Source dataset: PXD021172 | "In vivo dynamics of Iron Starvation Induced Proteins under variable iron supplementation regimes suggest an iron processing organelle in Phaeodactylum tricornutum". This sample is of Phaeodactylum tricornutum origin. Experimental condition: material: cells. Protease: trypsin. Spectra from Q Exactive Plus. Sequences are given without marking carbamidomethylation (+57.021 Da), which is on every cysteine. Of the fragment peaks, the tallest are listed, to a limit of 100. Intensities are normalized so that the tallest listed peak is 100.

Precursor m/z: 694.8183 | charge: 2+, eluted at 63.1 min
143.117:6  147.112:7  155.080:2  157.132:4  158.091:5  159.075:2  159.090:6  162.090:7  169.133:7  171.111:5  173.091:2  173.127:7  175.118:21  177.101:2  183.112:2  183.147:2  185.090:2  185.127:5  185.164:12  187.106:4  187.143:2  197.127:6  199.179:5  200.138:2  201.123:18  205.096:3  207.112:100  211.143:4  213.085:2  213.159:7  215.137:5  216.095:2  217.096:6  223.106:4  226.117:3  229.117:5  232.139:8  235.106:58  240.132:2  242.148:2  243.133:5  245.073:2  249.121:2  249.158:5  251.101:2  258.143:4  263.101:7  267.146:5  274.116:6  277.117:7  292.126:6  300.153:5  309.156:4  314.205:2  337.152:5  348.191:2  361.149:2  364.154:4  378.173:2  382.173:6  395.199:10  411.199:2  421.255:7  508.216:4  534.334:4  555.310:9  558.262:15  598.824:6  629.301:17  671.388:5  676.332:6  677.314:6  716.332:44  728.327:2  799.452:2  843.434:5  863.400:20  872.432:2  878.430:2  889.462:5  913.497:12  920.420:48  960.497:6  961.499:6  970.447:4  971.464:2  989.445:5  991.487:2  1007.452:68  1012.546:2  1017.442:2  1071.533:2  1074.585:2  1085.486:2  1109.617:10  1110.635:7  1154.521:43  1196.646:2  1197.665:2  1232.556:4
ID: SFFSGFSAYYGR
Match probability: 99%
Elemental formula: C67H85N15O18 | Theoretical neutral mass: 1387.6197 Da | Explained intensity: 59% | Bonds covered: 10 of 11 | Protein: Uncharacterized protein (PTTT1_LOCUS37177, A0A8J9TAU0) | Protein positions: 101-112 | Organism: Phaeodactylum tricornutum | Neutral mass: 1387.622 Da | Residues the ladder does not order: S1-F2
Fragment annotation: 175.118 (y1); 232.139 (y2); 395.199 (y3); 558.262 (y4); 629.301 (y5); 716.332 (y6); 863.400 (y7); 920.420 (y8); 1007.452 (y9); 1154.521 (y10); 235.106 (b2); 382.173 (b3); 158.091 (y1-NH3); 378.173 (y3-NH3); 989.445 (y9-H2O); 217.096 (b2-H2O); 508.216 (b5-H2O); 207.112 (a2); 159.075 (int. SA); 177.101 (int. GF-CO); 205.096 (int. GF); 274.116 (int. FSG-H2O); 292.126 (int. FSG)